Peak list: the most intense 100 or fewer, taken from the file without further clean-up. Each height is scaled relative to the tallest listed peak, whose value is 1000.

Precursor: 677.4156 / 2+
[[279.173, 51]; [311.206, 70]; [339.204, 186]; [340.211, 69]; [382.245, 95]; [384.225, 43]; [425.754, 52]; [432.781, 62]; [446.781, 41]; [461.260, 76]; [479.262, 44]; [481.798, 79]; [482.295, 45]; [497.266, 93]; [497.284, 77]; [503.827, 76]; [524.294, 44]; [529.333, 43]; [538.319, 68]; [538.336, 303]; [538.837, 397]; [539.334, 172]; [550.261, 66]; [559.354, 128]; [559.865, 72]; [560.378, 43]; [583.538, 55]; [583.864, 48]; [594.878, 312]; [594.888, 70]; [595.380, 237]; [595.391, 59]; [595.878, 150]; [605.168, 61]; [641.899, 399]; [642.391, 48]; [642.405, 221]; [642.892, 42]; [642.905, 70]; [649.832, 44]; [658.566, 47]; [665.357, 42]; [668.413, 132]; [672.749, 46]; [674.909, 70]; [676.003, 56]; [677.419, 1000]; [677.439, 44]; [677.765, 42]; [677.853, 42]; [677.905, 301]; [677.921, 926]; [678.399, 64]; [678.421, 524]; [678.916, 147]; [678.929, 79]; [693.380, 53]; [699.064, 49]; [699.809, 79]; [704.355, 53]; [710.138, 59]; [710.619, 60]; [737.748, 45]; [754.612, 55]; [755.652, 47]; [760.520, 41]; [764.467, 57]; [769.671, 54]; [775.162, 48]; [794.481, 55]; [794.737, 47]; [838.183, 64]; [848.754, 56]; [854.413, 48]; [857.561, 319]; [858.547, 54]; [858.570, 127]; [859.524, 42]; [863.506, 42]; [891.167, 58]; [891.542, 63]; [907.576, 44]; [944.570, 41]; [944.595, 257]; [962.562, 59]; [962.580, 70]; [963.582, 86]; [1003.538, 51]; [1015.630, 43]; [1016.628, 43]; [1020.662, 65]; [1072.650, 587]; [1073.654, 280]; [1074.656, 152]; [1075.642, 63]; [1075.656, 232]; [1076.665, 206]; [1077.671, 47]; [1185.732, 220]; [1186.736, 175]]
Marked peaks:
mz,ion
279.17,y2
760.52,y6
857.56,y7
944.60,y8
1015.63,y9
1072.65,y10
1185.73,y11
641.90,y12++
339.20,b4
497.27,b6
863.51,b9
962.58,b10
481.80,b10++
1075.66,b11
538.34,b11++
594.88,b12++
479.26,b6-H2O
944.57,b10-H2O
529.33,b11-H2O++
311.21,a4
668.41,p-H2O++
677.42,p++
340.21,b4 iso1
482.30,b10++ iso1
538.84,b11++ iso1
539.33,b11++ iso2
595.38,b12++ iso1
595.88,b12++ iso2
642.41,y12++ iso1
642.91,y12++ iso2
858.57,y7 iso1
1016.63,y9 iso1
1073.65,y10 iso1
1074.66,y10 iso2
1076.67,b11 iso1
1077.67,b11 iso2
1186.74,y11 iso1
Hits:
  APLGASPRLVLLF (confidence 99%)
Formula: C65H108N16O15; Calculated mass: 1352.8180 Da; Mass error: -1.0 ppm; Bonds covered: 11 of 12; Residues the ladder does not order: R8-L9

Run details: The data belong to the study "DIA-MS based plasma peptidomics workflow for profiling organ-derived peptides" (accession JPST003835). Sample organism: Mus musculus. Experimental condition: material: liver; extract: endogenous peptide extract. Protease treatment was omitted before the peptides were measured. The instrument in this experiment was timsTOF HT.